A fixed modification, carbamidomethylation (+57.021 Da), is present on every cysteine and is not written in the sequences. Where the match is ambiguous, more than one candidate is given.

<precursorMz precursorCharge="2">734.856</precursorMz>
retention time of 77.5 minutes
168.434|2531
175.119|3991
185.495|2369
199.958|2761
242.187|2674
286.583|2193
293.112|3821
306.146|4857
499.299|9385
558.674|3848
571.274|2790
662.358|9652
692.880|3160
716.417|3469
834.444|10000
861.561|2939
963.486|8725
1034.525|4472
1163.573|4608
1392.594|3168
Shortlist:
1. AAYEAETAYPNIR [secure, 99%]
Molecular formula: C65H97N17O22
Matched intensity: 65%
Bond coverage: 7 of 12
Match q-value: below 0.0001
From protein: Metallophosphoesterase TT1561-like domain-containing protein (aq_1956, O67769)
Observed mass: 1467.697 Da
Order taken from the database: A1-Y3, T7-A8, P10-I12
Explained peaks: [(175.119, "y1"), (293.112, "int YE"), (306.146, "b3"), (499.299, "y4"), (662.358, "y5"), (834.444, "y7"), (963.486, "y8"), (1034.525, "y9"), (1163.573, "y10")]

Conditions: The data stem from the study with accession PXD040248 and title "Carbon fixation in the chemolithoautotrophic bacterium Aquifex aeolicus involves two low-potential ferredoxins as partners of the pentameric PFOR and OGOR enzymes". Origin (species): Aquifex aeolicus. Sample details: strain: VF5; material: cells; medium: SME mineral medium with H2/CO2 and thiosulfate; time: late exponential phase; extract: soluble fraction. The peptides result from digestion with trypsin. Instrument and fragmentation method: Q Exactive, HCD.